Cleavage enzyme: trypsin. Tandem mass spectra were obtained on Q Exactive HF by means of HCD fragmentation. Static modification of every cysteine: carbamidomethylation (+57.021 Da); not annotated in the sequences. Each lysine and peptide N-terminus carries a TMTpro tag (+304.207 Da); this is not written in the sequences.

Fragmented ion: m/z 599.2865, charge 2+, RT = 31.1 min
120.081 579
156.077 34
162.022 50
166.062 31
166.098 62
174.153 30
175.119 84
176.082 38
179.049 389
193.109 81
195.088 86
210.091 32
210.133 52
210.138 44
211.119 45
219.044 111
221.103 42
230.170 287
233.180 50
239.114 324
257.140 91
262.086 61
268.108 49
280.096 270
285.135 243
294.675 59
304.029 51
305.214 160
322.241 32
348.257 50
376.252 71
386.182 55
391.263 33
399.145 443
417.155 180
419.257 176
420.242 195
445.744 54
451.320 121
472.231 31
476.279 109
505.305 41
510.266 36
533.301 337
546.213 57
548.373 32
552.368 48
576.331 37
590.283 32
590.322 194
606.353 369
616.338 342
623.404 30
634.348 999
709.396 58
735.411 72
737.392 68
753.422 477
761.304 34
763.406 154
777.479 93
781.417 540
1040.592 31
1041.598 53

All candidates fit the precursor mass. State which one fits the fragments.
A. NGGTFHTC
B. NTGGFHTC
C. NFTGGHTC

A fits best.

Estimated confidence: very high, 99%
Peaks accounted for: 179.049: y1, 280.096: y2, 417.155: y3, 419.257: b1, 476.279: b2, 533.301: b3, 634.348: b4, 781.417: b5, 510.266: b7^2+, 262.086: y2-18, 399.145: y3-18, 546.213: y4-18, 761.304: y7-18, 616.338: b4-18, 763.406: b5-18, 391.263: a1, 505.305: a3, 606.353: a4, 753.422: a5, 590.283: p-18^2+, 211.119: HT-28 internal, 221.103: HT-18 internal, 239.114: HT internal, 257.140: FH-28 internal, 285.135: FH internal, 386.182: TFH internal, 120.081: imm F, 305.214: tag ion